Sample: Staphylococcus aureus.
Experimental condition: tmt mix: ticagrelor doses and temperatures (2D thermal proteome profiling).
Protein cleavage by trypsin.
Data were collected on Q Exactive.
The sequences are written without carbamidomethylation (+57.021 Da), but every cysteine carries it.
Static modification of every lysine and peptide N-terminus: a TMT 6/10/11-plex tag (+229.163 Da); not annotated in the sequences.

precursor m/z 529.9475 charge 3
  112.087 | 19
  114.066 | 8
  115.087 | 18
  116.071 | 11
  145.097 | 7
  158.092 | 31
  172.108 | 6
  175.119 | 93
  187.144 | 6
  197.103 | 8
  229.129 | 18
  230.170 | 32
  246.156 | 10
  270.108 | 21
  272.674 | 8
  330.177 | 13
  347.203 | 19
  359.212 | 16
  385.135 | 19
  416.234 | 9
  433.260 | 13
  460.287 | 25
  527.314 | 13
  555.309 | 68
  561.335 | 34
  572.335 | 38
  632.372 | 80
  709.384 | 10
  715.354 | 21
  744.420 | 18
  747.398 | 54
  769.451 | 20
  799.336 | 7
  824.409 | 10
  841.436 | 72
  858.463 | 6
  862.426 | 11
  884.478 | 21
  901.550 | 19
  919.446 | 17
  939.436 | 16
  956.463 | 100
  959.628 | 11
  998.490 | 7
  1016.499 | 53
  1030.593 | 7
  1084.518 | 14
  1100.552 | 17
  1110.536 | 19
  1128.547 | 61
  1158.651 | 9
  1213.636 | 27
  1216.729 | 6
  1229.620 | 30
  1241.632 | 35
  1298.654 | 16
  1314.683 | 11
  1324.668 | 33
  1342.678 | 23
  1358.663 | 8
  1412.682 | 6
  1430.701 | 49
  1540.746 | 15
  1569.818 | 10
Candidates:
1. EGRPGDDATLTAR [99%]
Calculated monoisotopic mass: 1586.8215 Da
Precursor mass error: -0.5 ppm
Intensity explained: 76%
Bonds covered: 12 of 12
Protein: Polyribonucleotide nucleotidyltransferase (pnp, Q99UJ8)
Location: 81-93
Protein's organism: Staphylococcus aureus
Measured neutral mass: 1586.821 Da
Labelled peaks:
112.09: imm R-NH3
158.09: y1-NH3
175.12: y1
229.13: y2-NH3
230.17: cleaved tag
246.16: y2
270.11: internal PGD
330.18: y3-NH3
347.20: y3
359.21: b1
385.14: internal PGDD
416.23: b2
460.29: y4
555.31: b3-NH3
561.34: y5
572.34: b3
632.37: y6
709.38: b5-NH3
747.40: y7
824.41: b6-NH3
841.44: b6
862.43: y8
919.45: y9
939.44: b7-NH3
956.46: b7
998.49: y10-H2O
1016.50: y10
1100.55: a9
1110.54: b9-H2O
1128.55: b9
1213.64: a10
1229.62: y12
1241.63: b10
1314.68: a11
1324.67: b11-H2O
1342.68: b11